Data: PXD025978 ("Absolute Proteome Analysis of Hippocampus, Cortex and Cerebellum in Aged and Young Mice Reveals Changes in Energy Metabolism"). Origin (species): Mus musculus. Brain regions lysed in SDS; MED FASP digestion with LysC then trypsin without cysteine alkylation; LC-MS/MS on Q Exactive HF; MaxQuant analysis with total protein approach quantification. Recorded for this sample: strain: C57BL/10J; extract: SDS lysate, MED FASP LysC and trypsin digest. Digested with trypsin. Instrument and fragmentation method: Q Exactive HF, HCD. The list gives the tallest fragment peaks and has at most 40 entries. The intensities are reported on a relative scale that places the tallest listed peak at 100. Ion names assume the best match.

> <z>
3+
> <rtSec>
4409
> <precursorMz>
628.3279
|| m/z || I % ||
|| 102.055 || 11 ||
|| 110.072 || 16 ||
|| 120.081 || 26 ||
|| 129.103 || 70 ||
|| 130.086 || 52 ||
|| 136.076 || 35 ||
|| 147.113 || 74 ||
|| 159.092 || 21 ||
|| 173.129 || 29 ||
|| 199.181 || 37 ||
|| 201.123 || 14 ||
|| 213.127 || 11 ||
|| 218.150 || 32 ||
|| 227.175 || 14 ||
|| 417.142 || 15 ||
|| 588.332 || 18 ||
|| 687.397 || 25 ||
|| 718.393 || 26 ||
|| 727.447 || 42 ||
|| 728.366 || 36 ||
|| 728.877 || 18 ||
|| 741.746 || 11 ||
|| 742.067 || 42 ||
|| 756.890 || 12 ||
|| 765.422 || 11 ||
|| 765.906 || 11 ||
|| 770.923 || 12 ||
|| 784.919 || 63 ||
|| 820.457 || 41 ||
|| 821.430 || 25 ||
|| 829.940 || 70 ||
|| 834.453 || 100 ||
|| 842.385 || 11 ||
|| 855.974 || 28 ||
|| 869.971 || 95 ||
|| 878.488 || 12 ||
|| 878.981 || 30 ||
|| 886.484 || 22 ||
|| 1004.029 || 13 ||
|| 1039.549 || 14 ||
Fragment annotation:
- 147.11: y1+
- 588.33: b5+
- 687.40: b6+
- 129.10: y1-H2O+
- 130.09: y1-NH3+
- 102.06: immonium E
- 120.08: immonium F
- 136.08: immonium Y
Sequence: RNFVAVYDGSSAIENLK
ID confidence: weak